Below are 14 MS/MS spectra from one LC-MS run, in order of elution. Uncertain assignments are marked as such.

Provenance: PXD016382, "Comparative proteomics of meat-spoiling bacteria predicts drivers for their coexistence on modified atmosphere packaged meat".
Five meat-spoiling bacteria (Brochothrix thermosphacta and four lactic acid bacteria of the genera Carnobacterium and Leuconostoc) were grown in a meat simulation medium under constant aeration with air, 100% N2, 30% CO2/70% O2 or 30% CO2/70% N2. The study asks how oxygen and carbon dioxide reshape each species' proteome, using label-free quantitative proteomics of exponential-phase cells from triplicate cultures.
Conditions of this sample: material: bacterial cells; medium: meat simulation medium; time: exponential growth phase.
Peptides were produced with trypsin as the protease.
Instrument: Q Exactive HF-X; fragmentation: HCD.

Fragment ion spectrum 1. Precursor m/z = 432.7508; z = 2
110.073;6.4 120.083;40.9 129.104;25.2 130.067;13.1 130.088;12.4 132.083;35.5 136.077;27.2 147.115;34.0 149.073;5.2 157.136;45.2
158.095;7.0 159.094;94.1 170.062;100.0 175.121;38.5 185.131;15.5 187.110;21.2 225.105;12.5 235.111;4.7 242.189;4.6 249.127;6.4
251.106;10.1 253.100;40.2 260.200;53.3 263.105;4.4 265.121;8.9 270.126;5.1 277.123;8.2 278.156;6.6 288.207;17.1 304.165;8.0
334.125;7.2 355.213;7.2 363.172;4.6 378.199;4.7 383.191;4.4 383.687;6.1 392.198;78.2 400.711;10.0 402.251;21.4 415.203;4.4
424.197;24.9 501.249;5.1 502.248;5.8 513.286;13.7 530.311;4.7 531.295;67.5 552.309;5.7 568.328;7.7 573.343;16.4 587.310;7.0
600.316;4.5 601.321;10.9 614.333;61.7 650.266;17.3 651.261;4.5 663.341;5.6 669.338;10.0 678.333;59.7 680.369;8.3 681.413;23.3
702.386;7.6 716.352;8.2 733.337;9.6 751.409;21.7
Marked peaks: y1-H2O = 129.104; y1-NH3 = 130.088; imm. Y = 136.077; y1 = 147.115; a2 = 157.136; b2 = 185.131; y4 = 552.309; y5-NH3 = 663.341; y5 = 680.369; y6 = 751.409
ID: IAQYLEK
Certainty: toss-up, 60%
Close rivals: IAQYELK (long shot, 25%)
The peaks leave doubt about the order of one residue pair.
Precursor neutral mass: 863.487 Da

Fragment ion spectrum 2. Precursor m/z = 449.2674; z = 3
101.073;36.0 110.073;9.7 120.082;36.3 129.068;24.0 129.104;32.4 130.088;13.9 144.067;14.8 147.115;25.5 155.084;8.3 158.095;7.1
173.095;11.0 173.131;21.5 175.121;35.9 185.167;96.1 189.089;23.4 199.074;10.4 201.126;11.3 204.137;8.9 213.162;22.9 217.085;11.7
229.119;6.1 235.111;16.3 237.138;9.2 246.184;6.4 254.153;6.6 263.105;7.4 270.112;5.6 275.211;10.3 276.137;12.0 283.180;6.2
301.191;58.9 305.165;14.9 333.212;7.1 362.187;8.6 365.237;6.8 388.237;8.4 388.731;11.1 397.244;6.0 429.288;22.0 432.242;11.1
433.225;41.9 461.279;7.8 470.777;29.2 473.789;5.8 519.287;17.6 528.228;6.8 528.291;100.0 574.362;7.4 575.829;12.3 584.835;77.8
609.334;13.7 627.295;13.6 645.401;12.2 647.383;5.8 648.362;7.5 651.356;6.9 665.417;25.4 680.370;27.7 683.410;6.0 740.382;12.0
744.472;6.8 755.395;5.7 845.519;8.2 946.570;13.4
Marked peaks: a2 = 101.073; b2 = 129.068; y1-H2O = 129.104; y1-NH3 = 130.088; y1 = 147.115; y2 = 275.211; y4 = 461.279; y9++ = 473.789; y5 = 574.362; y6 = 645.401; y7 = 744.472; y8 = 845.519; y9 = 946.570
ID: GAATVTTVALADKK
Certainty: very likely, 90%
Precursor mass error: +14.2 ppm; Backbone bonds with an ion: 9 of 13; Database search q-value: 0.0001; Precursor neutral mass: 1344.780 Da; Residues the ladder does not order: G1-A2, A3-V5, A11-D12

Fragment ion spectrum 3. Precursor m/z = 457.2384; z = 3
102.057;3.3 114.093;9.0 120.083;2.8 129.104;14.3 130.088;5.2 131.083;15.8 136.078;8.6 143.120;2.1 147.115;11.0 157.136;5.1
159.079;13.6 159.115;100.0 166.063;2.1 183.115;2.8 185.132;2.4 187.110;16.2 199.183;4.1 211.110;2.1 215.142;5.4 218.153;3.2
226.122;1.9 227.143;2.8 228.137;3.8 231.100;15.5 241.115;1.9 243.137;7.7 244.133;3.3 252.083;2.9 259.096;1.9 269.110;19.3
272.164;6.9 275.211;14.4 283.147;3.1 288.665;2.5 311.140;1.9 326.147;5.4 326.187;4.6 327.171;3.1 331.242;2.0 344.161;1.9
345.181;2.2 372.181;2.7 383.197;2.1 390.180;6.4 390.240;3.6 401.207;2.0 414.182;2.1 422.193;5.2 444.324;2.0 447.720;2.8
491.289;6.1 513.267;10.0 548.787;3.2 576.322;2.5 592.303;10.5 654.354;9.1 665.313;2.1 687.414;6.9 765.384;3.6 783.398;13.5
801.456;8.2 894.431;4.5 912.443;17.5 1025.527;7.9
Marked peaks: imm. E = 102.057; y1-H2O = 129.104; y1-NH3 = 130.088; int SA-CO = 131.083; imm. Y = 136.078; y1 = 147.115; int AL-CO = 157.136; int SA = 159.079; a2 = 159.115; int AL = 185.132; b2 = 187.110; int LE-CO = 215.142; int EE-CO = 231.100; int LE = 243.137; int DK = 244.133; int EE = 259.096; int SAL = 272.164; y2 = 275.211; b4-H2O = 327.171; b4 = 345.181; int LEE = 372.181; y6-H2O++ = 383.197; y3 = 390.240; int SALE = 401.207; y7-H2O++ = 447.720; y4 = 491.289; y8++ = 513.267; y9++ = 548.787; y10++ = 592.303; y5 = 654.354; y6-H2O = 765.384; y6 = 783.398; y7-H2O = 894.431; y7 = 912.443; y8 = 1025.527
ID: SVSALEEYTDKK
Certainty: near certain, 99%
Precursor mass error: +11.7 ppm; Backbone bonds with an ion: 10 of 11; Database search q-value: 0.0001; From protein: dextransucrase (KIJ07_01180, A0ABS7V231); Precursor neutral mass: 1368.693 Da; Residues the ladder does not order: S1-V2

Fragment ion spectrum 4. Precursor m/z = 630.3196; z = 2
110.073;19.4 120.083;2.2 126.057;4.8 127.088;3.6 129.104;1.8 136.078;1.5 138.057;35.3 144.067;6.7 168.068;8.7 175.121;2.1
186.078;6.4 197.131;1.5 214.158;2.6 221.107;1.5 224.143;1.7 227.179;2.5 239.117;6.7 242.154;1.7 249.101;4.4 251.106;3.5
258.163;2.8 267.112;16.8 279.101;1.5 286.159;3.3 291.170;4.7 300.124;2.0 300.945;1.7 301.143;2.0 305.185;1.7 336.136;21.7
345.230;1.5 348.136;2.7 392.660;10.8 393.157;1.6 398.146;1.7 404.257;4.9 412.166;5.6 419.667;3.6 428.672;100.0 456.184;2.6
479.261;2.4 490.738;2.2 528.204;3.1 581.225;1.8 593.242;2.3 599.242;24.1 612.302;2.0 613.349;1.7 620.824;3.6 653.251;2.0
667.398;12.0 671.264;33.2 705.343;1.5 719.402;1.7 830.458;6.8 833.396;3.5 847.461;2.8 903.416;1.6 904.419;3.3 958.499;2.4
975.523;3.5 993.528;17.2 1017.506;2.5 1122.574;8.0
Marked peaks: imm. H = 110.073; imm. Y = 136.078; y1 = 175.121; a2 = 239.117; int AGL = 242.154; b2-H2O = 249.101; b2 = 267.112; b3-H2O = 412.166; int EYY = 456.184; b4 = 593.242; y7 = 667.398; y8 = 830.458; y9 = 993.528; y10 = 1122.574
ID: HEYYPAGLGPR
Certainty: near certain, 99%
Precursor mass error: +12.0 ppm; Backbone bonds with an ion: 5 of 10; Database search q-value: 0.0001; From protein: Ribosomal RNA small subunit methyltransferase E (C122C_1222, A0A9Q3SWY0); Precursor neutral mass: 1258.625 Da; Residues the ladder does not order: P5-P10
Further peaks fit a co-eluting peptide: VWQQESVVSAK, charge 2, m/z 630.84; its peaks: b2 = 286.159; y3 = 305.185; y4 = 404.257; y7 = 719.402; y8 = 847.461; y9 = 975.523

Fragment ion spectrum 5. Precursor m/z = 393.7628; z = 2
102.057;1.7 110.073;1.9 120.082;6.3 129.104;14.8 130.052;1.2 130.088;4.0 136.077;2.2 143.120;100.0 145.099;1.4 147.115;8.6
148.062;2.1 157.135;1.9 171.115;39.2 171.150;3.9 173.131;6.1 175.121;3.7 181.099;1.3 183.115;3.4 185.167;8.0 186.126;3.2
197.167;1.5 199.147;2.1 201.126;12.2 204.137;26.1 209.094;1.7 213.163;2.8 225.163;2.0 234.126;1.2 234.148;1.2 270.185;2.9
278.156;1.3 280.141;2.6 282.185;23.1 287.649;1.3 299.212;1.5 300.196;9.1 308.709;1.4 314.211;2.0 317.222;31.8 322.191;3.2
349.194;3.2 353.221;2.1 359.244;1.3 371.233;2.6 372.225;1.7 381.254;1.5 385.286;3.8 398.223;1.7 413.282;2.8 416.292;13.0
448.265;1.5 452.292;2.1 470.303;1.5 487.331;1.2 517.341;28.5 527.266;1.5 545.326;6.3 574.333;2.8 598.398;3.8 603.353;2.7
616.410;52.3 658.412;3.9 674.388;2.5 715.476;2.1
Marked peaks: y1-H2O = 129.104; y1-NH3 = 130.088; a2 = 143.120; y1 = 147.115; b2 = 171.115; int VV-CO = 171.150; int VT-CO = 173.131; int VT-H2O = 183.115; int VI-CO = 185.167; y2-H2O = 186.126; int VV = 199.147; int VT = 201.126; y2 = 204.137; int VI = 213.163; b3 = 270.185; y3-H2O = 299.212; y3-NH3 = 300.196; y6++ = 308.709; int TVI = 314.211; y3 = 317.222; b4-H2O = 353.221; b4 = 371.233; int VTVI = 413.282; y4 = 416.292; b5-H2O = 452.292; b5 = 470.303; y5 = 517.341; y6-H2O = 598.398; y6 = 616.410; y7 = 715.476
ID: AVVTVIGK
Certainty: near certain, 99%
Precursor mass error: +12.6 ppm; Backbone bonds with an ion: 7 of 7; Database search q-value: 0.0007; Precursor neutral mass: 785.511 Da; Residues the ladder does not order: none

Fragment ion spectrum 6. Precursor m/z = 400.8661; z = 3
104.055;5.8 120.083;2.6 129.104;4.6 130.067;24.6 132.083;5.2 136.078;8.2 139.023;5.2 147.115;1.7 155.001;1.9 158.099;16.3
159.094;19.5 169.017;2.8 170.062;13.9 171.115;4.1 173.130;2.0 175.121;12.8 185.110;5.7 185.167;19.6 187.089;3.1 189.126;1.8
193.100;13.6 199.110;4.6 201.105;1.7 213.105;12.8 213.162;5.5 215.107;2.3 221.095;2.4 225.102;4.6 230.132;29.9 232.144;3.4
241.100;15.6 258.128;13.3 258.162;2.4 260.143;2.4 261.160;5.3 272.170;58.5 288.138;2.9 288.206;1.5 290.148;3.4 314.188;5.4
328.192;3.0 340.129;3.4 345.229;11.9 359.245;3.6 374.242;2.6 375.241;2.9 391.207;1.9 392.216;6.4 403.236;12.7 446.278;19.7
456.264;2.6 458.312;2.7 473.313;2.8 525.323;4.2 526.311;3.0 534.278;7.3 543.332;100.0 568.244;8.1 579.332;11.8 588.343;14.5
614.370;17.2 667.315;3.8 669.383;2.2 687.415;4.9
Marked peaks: imm. M = 104.055; y1 = 175.121; b2 = 225.102; y2 = 290.148; b3 = 340.129; y3 = 403.236; y4 = 534.278; b5 = 568.244; b6 = 667.315
ID: SHDIDVMIDR
Certainty: very likely, 90%
Precursor mass error: +13.3 ppm; Backbone bonds with an ion: 7 of 9; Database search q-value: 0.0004; Precursor neutral mass: 1199.576 Da; Residues the ladder does not order: S1-H2, I4-D5
Further peaks fit a co-eluting peptide: LVDVLNK, charge 2, m/z 400.75; its peaks: y1 = 147.115; b2 = 213.162; y2 = 261.160; b3 = 328.192; y3 = 374.242; y4 = 473.313; y5 = 588.343; y6 = 687.415

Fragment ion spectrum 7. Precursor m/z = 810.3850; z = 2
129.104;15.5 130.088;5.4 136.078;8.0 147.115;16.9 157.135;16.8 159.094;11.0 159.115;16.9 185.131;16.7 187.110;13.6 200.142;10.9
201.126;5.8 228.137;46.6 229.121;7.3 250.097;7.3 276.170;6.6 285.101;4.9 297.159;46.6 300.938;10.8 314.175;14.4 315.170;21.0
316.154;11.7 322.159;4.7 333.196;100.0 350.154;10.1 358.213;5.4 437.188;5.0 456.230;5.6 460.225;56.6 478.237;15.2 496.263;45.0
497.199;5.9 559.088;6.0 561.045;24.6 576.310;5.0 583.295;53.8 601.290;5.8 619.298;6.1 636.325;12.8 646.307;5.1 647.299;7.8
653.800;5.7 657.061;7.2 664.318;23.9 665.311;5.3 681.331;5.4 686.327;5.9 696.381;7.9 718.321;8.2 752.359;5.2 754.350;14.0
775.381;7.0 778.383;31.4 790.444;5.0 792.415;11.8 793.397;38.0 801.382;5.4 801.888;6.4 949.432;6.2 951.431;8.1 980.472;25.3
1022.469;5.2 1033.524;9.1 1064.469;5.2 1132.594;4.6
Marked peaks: y1-H2O = 129.104; y1-NH3 = 130.088; y1 = 147.115; a2 = 157.135; b2 = 185.131; y2-H2O = 200.142; y2-NH3 = 201.126; b3 = 314.175; y4-CH4SO = 358.213; b8++ = 478.237; y11++ = 653.800; y12++ = 718.321; parent-CH4SO++ = 778.383; parent-H2O++ = 801.382; parent-H2O++ isotope = 801.888; y8 = 949.432; y9 = 1064.469
ID: AIELEDHFENM[+15.9949]GAK
Certainty: very likely, 90%
Precursor mass error: +15.9 ppm; Backbone bonds with an ion: 6 of 13; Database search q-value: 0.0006; Precursor neutral mass: 1618.755 Da; Residues the ladder does not order: A1-I2, L4-E5, H7-F8, E9-A13

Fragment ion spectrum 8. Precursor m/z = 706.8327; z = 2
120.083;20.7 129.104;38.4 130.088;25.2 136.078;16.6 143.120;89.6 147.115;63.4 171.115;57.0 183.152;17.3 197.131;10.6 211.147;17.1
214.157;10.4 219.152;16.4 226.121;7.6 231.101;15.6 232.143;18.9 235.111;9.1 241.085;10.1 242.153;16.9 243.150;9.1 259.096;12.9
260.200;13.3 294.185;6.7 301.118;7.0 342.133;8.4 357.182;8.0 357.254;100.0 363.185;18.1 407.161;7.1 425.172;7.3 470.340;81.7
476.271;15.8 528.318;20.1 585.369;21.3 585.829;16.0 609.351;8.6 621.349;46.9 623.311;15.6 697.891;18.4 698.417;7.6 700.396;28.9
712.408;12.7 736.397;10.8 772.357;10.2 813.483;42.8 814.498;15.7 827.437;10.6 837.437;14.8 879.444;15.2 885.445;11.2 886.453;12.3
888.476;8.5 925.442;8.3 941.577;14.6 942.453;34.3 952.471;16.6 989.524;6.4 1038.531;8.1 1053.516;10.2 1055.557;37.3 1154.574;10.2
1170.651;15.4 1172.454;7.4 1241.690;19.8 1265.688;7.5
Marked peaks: a2 = 231.101; y2 = 232.143; b2-H2O = 241.085; b2 = 259.096; b3-H2O = 342.133; y3 = 363.185; y4 = 476.271; y5 = 623.311; y6 = 736.397; b7-H2O = 772.357; y7 = 837.437; y8-CH4SO = 888.476; y8 = 952.471; y9-CH4SO = 989.524; y9 = 1053.516; y10 = 1154.574
ID: EETTDTLM[+15.9949]IMGR
Certainty: very likely, 90%
Precursor mass error: +13.1 ppm; Backbone bonds with an ion: 9 of 11; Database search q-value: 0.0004; Precursor neutral mass: 1411.651 Da; Residues the ladder does not order: G11-R12
Further peaks fit a co-eluting peptide: GIADNKIDDLPIK, charge 2, m/z 706.41; its peaks: y1 = 147.115; b2 = 171.115; b3 = 242.153; y2 = 260.200; b4 = 357.182; y3 = 357.254; y4 = 470.340; y5 = 585.369; y6 = 700.396; b7 = 712.408; y7 = 813.483; b8 = 827.437; y8 = 941.577; b10 = 1055.557; y10 = 1170.651; y11 = 1241.690; b12 = 1265.688

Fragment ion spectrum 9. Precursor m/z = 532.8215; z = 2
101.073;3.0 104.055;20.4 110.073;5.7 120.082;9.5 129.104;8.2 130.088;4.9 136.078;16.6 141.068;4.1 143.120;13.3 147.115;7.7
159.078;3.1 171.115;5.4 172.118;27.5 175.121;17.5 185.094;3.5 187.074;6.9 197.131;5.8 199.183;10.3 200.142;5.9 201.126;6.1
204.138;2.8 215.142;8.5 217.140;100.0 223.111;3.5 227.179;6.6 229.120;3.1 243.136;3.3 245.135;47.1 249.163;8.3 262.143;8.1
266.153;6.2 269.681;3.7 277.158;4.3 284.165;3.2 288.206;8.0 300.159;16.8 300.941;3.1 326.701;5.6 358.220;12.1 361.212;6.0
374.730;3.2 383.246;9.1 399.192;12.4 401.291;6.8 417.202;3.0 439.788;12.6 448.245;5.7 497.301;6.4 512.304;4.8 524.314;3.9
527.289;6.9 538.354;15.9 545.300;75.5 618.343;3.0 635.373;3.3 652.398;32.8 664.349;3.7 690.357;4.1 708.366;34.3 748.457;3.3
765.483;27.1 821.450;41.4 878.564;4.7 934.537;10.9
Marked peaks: imm. H = 110.073; a2 = 159.078; y1 = 175.121; b2 = 187.074; y4++ = 269.681; y2 = 288.206; b3 = 300.159; y5++ = 326.701; y6-NH3++ = 374.730; y6++ = 383.246; y3 = 401.291; y7++ = 439.788; y8++ = 497.301; b5 = 527.289; y4 = 538.354; y5-NH3 = 635.373; y5 = 652.398; b6 = 664.349; y6-NH3 = 748.457; y6 = 765.483; y7 = 878.564
ID: ADILNHLIR
Certainty: near certain, 99%
Precursor mass error: +13.7 ppm; Backbone bonds with an ion: 8 of 8; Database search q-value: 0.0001; Precursor neutral mass: 1063.628 Da; Residues the ladder does not order: none
Further peaks fit a co-eluting peptide: MLLYPSVDK, charge 2, m/z 533.29; its peaks: y1 = 147.115; b2 = 245.135; y2 = 262.143; b3 = 358.220; y3 = 361.212; y4 = 448.245; y5 = 545.300; b5 = 618.343; y6 = 708.366; y7 = 821.450; y8 = 934.537

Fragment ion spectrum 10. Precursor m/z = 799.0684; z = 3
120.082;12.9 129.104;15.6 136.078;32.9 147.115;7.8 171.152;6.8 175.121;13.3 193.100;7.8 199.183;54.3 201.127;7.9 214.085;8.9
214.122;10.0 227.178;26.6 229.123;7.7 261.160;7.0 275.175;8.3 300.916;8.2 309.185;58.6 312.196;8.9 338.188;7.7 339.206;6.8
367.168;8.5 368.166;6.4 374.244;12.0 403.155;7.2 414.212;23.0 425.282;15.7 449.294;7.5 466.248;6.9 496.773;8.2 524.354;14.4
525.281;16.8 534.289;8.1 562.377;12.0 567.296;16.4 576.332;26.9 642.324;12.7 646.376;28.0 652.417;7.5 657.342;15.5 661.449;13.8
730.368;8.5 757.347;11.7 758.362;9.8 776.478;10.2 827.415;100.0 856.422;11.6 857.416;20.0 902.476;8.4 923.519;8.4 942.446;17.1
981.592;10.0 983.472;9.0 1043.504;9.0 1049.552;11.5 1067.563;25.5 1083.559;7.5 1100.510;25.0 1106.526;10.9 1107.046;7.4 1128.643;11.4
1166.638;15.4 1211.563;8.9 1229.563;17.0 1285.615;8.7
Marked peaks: imm. Y = 136.078; a2 = 171.152; y1 = 175.121; int VE-CO = 201.127; int VE = 229.123; y2 = 338.188; y6++ = 414.212; b4 = 449.294; y3 = 466.248; b9-H2O++ = 496.773; b10-H2O++ = 525.281; b10++ = 534.289; b5 = 562.377; y4 = 567.296; b6 = 661.449; y5 = 730.368; b7 = 776.478; y6 = 827.415; b8 = 923.519; y7 = 942.446; y8 = 1043.504; b10-H2O = 1049.552; b10 = 1067.563; y9 = 1100.510; b11 = 1166.638; y10-H2O = 1211.563; y10 = 1229.563
ID: VVLHLVDM[+15.9949]SGVEGTDPYTQYR
Certainty: near certain, 99%
Precursor mass error: +12.9 ppm; Backbone bonds with an ion: 16 of 20; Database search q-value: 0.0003; Precursor neutral mass: 2394.183 Da; Residues the ladder does not order: V1-H4, S9-G10

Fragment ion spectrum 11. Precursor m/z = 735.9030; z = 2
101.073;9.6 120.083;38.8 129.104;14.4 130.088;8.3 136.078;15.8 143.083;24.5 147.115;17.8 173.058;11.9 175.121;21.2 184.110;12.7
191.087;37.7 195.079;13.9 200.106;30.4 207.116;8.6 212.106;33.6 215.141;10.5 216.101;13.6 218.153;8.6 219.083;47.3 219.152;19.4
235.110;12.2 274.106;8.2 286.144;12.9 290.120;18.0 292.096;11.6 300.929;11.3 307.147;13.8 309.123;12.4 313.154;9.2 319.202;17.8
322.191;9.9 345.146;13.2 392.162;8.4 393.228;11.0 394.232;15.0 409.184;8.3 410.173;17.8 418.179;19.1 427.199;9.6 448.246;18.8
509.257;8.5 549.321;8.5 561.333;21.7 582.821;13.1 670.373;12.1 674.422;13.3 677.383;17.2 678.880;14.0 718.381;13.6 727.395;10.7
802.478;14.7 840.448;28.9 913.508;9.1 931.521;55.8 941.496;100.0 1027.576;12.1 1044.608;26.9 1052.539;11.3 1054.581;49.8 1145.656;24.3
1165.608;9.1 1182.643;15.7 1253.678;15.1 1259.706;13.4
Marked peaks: imm. Q = 101.073; y1-H2O = 129.104; y1-NH3 = 130.088; y1 = 147.115; a2 = 184.110; b2-NH3 = 195.079; b2 = 212.106; y2 = 218.153; b3-NH3 = 309.123; int PNT = 313.154; y3 = 319.202; y7-NH3++ = 393.228; b4-NH3 = 410.173; b4 = 427.199; y4 = 448.246; y5 = 561.333; y12-NH3++ = 670.373; y6 = 674.422; y12++ = 678.880; parent-NH3++ = 727.395; y7 = 802.478; y8-H2O = 913.508; y8 = 931.521; y9-NH3 = 1027.576; y9 = 1044.608; y10 = 1145.656; y11 = 1259.706
ID: NPNTIEQIIETAK
Certainty: near certain, 99%
Precursor mass error: +12.8 ppm; Backbone bonds with an ion: 12 of 12; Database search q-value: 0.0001; Precursor neutral mass: 1469.791 Da; Residues the ladder does not order: none

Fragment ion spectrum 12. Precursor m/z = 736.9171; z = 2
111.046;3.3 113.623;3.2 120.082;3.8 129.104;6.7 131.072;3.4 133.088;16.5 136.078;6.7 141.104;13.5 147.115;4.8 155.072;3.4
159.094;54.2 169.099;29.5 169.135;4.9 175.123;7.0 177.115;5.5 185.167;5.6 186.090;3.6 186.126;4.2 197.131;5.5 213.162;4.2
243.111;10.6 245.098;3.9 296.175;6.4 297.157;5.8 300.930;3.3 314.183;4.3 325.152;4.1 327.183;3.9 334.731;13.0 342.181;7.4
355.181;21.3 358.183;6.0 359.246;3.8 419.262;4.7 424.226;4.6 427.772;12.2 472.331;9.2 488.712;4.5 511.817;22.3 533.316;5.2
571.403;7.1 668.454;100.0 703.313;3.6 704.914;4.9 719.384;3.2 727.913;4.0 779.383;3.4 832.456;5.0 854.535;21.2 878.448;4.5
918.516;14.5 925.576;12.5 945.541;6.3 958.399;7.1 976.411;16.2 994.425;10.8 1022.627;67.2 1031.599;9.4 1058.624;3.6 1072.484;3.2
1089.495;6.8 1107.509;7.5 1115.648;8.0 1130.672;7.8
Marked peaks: y1-H2O = 129.104; y1 = 147.115; b2 = 245.098; b3 = 358.183; parent-CH4SO++ = 704.914; parent-H2O++ = 727.913; y7 = 832.456; y8 = 945.541; y9 = 1058.624; y10 = 1115.648
ID: M[+15.9949]PIGIILLNDTEK
Certainty: very likely, 90%
Precursor mass error: +16.3 ppm; Backbone bonds with an ion: 6 of 12; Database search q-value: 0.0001; Precursor neutral mass: 1471.820 Da; Residues the ladder does not order: M1-P2, L7-E12
Further peaks fit a co-eluting peptide: ANGVVIGGASIWLSK, charge 2, m/z 736.43; its peaks: b2 = 186.090; b3 = 243.111; b4 = 342.181; y4 = 533.316; y9 = 918.516; y10 = 1031.599; y11 = 1130.672

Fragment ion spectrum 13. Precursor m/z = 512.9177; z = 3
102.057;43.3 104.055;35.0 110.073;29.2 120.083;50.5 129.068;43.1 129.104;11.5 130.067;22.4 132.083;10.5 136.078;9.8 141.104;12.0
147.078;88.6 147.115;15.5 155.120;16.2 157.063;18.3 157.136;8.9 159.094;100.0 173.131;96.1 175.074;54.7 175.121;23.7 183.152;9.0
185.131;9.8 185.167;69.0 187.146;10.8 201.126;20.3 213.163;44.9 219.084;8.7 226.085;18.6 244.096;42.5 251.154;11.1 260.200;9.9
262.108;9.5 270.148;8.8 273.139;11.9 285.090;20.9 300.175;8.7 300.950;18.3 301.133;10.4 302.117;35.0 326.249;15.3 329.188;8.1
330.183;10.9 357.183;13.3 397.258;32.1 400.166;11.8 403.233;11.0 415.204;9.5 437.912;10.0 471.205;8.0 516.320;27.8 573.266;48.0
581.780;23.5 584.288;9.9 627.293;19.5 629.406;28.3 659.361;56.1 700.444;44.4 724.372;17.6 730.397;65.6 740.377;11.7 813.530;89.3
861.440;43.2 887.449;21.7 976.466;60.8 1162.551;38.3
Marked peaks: imm. M = 104.055; imm. H = 110.073; imm. F = 120.083; y1-H2O = 129.104; a2 = 147.078; y1 = 147.115; b2-H2O = 157.063; imm. W = 159.094; int SI-CO = 173.131; b2 = 175.074; int SI = 201.126; b3-H2O = 244.096; int HL = 251.154; y2 = 260.200; b3 = 262.108; int IW = 300.175; int WD = 302.117; y5++ = 330.183; b4-H2O = 357.183; y3 = 397.258; int FDH = 400.166; int IWD = 415.204; int AFDH = 471.205; y9-NH3++ = 573.266; y9++ = 581.780; y5 = 659.361; y6 = 730.397; y7 = 861.440; y8 = 976.466; y9 = 1162.551
ID: SSSIWDMAFDHLK
Certainty: near certain, 99%
Precursor mass error: +15.2 ppm; Backbone bonds with an ion: 10 of 12; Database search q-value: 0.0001; Precursor neutral mass: 1535.731 Da; Residues the ladder does not order: F9-D10

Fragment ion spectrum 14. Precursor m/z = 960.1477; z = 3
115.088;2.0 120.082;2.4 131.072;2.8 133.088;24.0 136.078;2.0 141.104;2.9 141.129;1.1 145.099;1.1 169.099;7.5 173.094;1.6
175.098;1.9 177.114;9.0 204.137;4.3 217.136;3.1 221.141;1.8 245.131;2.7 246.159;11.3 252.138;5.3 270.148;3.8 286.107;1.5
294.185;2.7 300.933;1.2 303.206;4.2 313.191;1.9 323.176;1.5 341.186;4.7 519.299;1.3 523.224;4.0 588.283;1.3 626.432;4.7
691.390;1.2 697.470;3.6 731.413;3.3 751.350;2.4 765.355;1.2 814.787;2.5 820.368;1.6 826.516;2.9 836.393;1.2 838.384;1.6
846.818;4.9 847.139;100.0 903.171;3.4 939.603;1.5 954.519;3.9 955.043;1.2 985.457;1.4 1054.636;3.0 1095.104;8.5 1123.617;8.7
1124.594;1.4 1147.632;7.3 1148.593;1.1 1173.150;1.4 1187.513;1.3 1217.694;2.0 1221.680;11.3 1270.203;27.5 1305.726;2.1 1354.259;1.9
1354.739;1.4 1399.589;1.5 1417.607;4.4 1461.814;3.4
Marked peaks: imm. F = 120.082; imm. Y = 136.078; y2 = 204.137; y3 = 303.206; y10-NH3++ = 519.299; b5 = 588.283; y6 = 626.432; y7 = 697.470; y13++ = 731.413; b6 = 751.350; b7-H2O = 820.368; y8 = 826.516; b7 = 838.384; y9 = 939.603; b8 = 985.457; y10 = 1054.636; b10 = 1187.513; y11 = 1217.694; b12-H2O = 1399.589; b12 = 1417.607; y13 = 1461.814
ID: HSVTYYSFSDTEPFYDLEAPLIVGK
Certainty: very likely, 90%
Precursor mass error: +16.1 ppm; Backbone bonds with an ion: 14 of 24; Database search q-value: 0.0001; From protein: Glycosyltransferase (C122C_1025, A0A9Q3XU60); Precursor neutral mass: 2877.421 Da; Residues the ladder does not order: H1-Y5, S9-D10, T11-E12, P13-F14, P20-I22, G24-K25